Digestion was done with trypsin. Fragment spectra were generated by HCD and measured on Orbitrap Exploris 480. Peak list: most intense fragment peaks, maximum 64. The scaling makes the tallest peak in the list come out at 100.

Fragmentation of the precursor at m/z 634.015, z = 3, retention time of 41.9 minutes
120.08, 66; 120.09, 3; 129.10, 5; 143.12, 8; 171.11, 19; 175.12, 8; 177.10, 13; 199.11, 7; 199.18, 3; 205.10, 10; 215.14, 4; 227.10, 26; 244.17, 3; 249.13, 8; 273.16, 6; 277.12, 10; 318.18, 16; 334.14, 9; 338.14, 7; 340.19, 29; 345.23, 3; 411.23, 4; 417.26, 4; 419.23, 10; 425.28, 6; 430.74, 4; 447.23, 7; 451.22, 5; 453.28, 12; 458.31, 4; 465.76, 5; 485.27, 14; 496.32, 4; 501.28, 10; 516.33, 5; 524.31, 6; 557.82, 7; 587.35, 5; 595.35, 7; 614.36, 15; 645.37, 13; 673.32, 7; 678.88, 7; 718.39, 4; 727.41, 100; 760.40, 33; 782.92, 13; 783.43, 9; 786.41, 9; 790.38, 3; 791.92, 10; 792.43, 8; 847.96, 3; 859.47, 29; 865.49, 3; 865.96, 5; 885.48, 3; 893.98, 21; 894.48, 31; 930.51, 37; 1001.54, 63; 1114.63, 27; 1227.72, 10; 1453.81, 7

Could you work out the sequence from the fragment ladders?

Since the precursor at m/z 634.015 has charge 3+, its neutral mass is 1899.023 Da.

Starting from water plus a proton (19.018), the y series reads from the C-terminus:
y1 175.12: +156.10 = R
y3 417.26: +242.14 = possibly E + L/I, or K + N (order not shown)
y4 516.33: +99.07 = V
y5 645.37: +129.04 = E
y6 760.40: +115.03 = D
y7 859.47: +99.07 = V
y8 930.51: +71.04 = A
y9 1001.54: +71.03 = A
y10 1114.63: +113.09 = L/I
y11 1227.72: +113.09 = L/I
y13 1453.81: +226.09 = possibly E + P (order not shown)
Interval from the last y ion to the full peptide (MH+): 446.22 = an open gap

The b ions, taken from the N-terminus, build up from a proton (1.007):
b2 171.11: +170.10 = possibly A + V, or G + L/I (order not shown)
b3 318.18: +147.07 = F
b4 447.23: +129.05 = E
b6 673.32: +226.09 = possibly E + P (order not shown)
b7 786.41: +113.09 = L/I

Together the steps give {170.10}FE{226.09}LLAAVDEV{242.14}R, with each open stretch written as its mass. L = Leu or Ile.

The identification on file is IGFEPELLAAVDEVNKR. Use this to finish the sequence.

IG weighs 170.106, for the gap of 170.10.
PE weighs 226.095, for the gap of 226.09.
NK weighs 242.138, for the gap of 242.14.
The whole peptide comes to 1899.010 Da, against 1899.023 measured.

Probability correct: 0.99
Labelled peaks:
imm(F)	120.08
a2	143.12
b2	171.11
y1	175.12
internal GF-CO	177.10
internal EP-CO	199.11
internal GF	205.10
internal EP	227.10
internal FE-CO	249.13
internal FE	277.12
b3	318.18
internal GFE	334.14
internal PEL	340.19
y3	417.26
a4	419.23
b4	447.23
y8^2+	465.76
y9^2+	501.28
y4	516.33
internal PELLA	524.31
y10^2+	557.82
internal PELLAA	595.35
y11^2+	614.36
y5	645.37
b6	673.32
y12^2+	678.88
y13^2+	727.41
y6	760.40
y14-H2O^2+	782.92
b7	786.41
y14^2+	791.92
y7	859.47
y16^2+	893.98
y16^2+ isotope	894.48
y8	930.51
y9	1001.54
y10	1114.63
y11	1227.72
y13	1453.81